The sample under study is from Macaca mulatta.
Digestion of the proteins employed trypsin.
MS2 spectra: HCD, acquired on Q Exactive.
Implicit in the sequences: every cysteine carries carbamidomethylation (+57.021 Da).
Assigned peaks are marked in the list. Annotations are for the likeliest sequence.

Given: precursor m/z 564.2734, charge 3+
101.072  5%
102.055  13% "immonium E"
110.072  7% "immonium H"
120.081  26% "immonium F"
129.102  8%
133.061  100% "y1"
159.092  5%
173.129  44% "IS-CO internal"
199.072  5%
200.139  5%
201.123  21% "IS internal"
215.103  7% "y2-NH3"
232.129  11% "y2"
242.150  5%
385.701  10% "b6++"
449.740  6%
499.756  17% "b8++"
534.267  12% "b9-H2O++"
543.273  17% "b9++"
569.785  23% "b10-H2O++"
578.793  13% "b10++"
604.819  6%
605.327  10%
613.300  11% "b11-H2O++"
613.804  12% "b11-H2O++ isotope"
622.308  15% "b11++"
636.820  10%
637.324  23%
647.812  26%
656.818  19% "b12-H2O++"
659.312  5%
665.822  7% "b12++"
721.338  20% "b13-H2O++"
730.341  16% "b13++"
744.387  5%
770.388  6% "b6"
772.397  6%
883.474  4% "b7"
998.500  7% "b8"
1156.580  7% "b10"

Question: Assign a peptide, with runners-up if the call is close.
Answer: FRISHELDSASSEVN, 99%